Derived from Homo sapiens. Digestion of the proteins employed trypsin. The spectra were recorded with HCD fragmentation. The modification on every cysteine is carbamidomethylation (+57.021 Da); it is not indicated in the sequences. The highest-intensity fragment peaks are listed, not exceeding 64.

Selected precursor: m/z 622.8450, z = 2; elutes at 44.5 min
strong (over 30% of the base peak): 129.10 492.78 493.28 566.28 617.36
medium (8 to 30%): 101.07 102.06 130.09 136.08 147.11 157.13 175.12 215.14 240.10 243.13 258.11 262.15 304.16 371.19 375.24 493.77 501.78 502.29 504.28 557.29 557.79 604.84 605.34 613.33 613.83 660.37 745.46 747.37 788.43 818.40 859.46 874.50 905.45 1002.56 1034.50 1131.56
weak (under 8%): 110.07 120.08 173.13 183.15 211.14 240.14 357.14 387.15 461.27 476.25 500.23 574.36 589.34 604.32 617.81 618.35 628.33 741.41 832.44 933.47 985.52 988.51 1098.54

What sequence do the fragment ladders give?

For the precursor at m/z 622.8450 in charge state 2+, the neutral mass is 1243.675 Da.

y series, read from the C-terminus, beginning at water plus a proton (19.018):
y1 175.12: +156.10 = R
y2 262.15: +87.03 = S
y3 375.24: +113.09 = L/I
y4 504.28: +129.04 = E
y5 617.36: +113.08 = L/I
y6 745.46: +128.10 = K
y7 874.50: +129.04 = E
y8 1002.56: +128.06 = Q
The last y ion falls 242.12 short of MH+, which corresponds to a gap that fits E + L/I, or K + N (order open)

Stepping through the b ions from the N-terminus, beginning from a proton (1.007):
b2 243.13: +242.12 = a gap that fits E + L/I, or K + N (order open)
b3 371.19: +128.06 = Q
b4 500.23: +129.04 = E
b5 628.33: +128.10 = K
b6 741.41: +113.08 = L/I

Combined: [gap 242.12]QEKLELSR. These steps give only the mass of each gap. L stands for leucine or isoleucine, which have the same mass.

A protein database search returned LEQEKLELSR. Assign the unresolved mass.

- LE: calculated 242.127, observed 242.12
Its calculated mass is 1243.677 Da, and the precursor gives 1243.675.

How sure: high, 99%
Ions assigned: y1 = 175.12; y2 = 262.15; y3 = 375.24; y4 = 504.28; y5 = 617.36; y6 = 745.46; y7 = 874.50; y8 = 1002.56; y8^2 = 501.78; b2 = 243.13; b3 = 371.19; b4 = 500.23; b5 = 628.33; b6 = 741.41; y8-H2O^2 = 492.78; y9-NH3^2 = 557.79; a2 = 215.14; internal EQ-H2O = 240.10; internal EQ = 258.11; internal EQE = 387.15; Q immonium = 101.07; E immonium = 102.06; y8-H2O^2 M+1 = 493.28